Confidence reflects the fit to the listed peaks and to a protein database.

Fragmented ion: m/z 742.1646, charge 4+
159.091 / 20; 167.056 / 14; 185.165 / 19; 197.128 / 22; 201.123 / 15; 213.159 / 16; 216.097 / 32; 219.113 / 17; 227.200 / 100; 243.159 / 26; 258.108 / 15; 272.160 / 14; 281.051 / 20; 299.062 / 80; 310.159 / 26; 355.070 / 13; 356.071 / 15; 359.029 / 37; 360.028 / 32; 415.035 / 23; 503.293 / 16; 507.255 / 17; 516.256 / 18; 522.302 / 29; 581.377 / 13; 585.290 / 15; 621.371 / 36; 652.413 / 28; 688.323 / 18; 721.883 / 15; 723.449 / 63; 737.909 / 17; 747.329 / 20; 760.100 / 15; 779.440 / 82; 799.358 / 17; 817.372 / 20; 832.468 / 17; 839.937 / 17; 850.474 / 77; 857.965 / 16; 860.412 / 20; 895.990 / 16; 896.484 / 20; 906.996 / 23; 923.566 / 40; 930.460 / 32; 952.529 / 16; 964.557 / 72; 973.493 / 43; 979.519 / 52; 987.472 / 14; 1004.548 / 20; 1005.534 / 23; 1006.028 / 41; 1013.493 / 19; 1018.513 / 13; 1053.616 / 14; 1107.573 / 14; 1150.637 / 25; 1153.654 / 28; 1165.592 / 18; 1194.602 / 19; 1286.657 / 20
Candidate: KAC(cam)NC(cam)LLLKVNQIGTVTESIAAHLLAK
Assignment confidence: 90%
Modified residues: carbamidomethylation on C3 and carbamidomethylation on C5; Chemical formula: C129H225N37O38S2; Monoisotopic mass: 2964.6253 Da; Mass error: +1.4 ppm; Explained intensity: 20%; Cleavages seen: 9 of 26; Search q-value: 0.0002; Protein: Enolase (Eno, P15007); Species: Drosophila melanogaster; Neutral mass: 2964.629 Da
Annotation:
581.377 y5
652.413 y6 +A
723.449 y7 +A
923.566 y9 +SI
1153.654 y11 +TE
1053.616 y20++
747.329 b6
860.412 b7 +L
973.493 b8 +L
721.883 b12++
906.996 b16++
201.123 y2-NH3
737.909 prec-NH3++++
Probably mixed in: IVGGSYTSALQWPFVVAIYR [z=3] - b2 213.159, y4 522.302, y5 621.371, y8 964.557, y9 1150.637

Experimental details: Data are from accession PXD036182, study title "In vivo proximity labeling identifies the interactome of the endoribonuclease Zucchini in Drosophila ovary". Origin (species): Drosophila melanogaster. Ovaries lysed in SDS, acetone precipitated, urea denatured, reduced, alkylated, trypsin digested; biotinylated peptides enriched on streptavidin beads and eluted with acetonitrile/TFA; label-free LC-MS/MS on Orbitrap Eclipse. Recorded for this sample: material: ovary; extract: streptavidin-enriched biotinylated peptides. Proteins were subjected to digestion with trypsin. Which instrument and fragmentation? Orbitrap Eclipse and HCD.